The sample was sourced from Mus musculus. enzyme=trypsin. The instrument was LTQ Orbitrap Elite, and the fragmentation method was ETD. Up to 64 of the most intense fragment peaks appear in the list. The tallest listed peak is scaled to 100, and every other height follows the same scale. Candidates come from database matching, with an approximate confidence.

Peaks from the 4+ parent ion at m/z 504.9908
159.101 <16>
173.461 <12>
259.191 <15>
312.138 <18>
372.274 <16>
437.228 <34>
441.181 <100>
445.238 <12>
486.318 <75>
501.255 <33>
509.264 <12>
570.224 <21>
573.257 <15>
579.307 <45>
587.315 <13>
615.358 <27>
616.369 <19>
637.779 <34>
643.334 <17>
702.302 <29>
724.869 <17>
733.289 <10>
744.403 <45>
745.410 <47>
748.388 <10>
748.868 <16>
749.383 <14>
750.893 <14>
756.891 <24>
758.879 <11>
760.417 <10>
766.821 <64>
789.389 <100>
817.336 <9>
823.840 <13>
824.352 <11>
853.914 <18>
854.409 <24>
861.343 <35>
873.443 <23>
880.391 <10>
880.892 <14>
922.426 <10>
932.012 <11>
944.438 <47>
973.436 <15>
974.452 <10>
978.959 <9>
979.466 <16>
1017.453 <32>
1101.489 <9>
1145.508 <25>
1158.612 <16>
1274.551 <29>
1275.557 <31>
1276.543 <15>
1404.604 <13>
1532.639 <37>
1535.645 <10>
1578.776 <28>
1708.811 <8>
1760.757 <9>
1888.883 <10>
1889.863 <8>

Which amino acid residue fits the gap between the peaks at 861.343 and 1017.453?
Here the gap is 156.110, a match for arginine (R) with its residue mass of 156.101.

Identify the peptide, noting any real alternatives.
MYEEYQRQEEENIKK
Confidence: 99%
Lower-ranked matches: nothing close

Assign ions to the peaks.
z2+ = 259.191, c2+ = 312.138, z3+ = 372.274, z7++ = 437.228, c3+ = 441.181, z4+ = 486.318, z8++ = 501.255, c4+ = 570.224, c8++ = 573.257, z9++ = 579.307, z5+ = 615.358, z5+H+ = 616.369, c9++ = 637.779, z10++ = 643.334, c10++ = 702.302, z11++ = 724.869, c5+ = 733.289, z6+ = 744.403, z6+H+ = 745.410, y6+ = 760.417, c11++ = 766.821, z12++ = 789.389, c12++ = 823.840, z13++ = 853.914, z13++ 13C = 854.409, c6+ = 861.343, z7+ = 873.443, c13++ = 880.391, c13++ 13C = 880.892, c14++ = 944.438, c7+ = 1017.453, c8+ = 1145.508, z9+H+ = 1158.612, c9+ = 1274.551, c9+ 13C = 1275.557, c11+ = 1532.639, z12+H+ = 1578.776

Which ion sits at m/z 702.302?
m/z 702.302 is identified as c10++, representing the first 10 residues (MYEEYQRQEE), charge 2+.

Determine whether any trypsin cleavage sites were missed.
Total missed: 2 (after R7 and K14).

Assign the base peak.
m/z 441.181 is c3+: the first 3 residues (MYE), charge 1+.